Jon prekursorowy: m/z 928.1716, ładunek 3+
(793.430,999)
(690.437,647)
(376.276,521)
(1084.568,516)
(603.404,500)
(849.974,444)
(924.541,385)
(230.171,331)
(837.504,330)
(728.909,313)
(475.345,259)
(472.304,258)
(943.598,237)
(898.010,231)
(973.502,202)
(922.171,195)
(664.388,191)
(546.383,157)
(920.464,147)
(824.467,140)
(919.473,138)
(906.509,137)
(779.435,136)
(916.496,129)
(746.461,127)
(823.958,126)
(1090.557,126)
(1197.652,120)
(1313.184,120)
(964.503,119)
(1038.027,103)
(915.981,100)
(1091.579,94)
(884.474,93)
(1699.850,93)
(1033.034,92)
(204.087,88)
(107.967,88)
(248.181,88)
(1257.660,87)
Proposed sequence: [+229.1629]-VK[+229.1629]QEPGTEEEIC[+57.0215]SFSGAVK[+229.1629] 0.99
PTMs: a TMT 6/10/11-plex tag on the N-terminus, a TMT 6/10/11-plex tag on K2, carbamidomethylation on C12 and a TMT 6/10/11-plex tag on K19
Molecular formula: C113[13C]12H203N26[15N]3O39S
Precursor error: +3.7 ppm
Bonds covered: 12 of 18
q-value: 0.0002
Protein match: Tripartite motif-containing 33 (Trim33, A0ABK0M0K4)
Position in protein: 792-810
Organism: Rattus norvegicus
Precursor neutral mass: 2781.493 Da
Residues the ladder does not order: V1-E4, P5-E8
Annotated peaks: 230.171: cleaved tag, 376.276: y1, 472.304: b4++, 475.345: y2, 546.383: y3, 603.404: y4, 664.388: b8++, 690.437: y5, 728.909: b9++, 793.430: b10++, 837.504: y6, 849.974: b11++, 920.464: y15++, 922.171: precursor-H2O+++, 924.541: y7, 943.598: b4, 964.503: b13-H2O++, 973.502: b13++, 1038.027: b14-H2O++, 1084.568: y8, 1090.557: b15++, 1197.652: y9

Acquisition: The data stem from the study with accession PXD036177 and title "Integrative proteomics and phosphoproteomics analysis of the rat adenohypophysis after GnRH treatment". Sample organism: Rattus norvegicus. Experimental condition: material: adenohypophysis; multiplexed conditions: negative control and GnRH (gonadorelin) treated. Cleavage enzyme: trypsin. Run on Q Exactive HF, fragmented with HCD.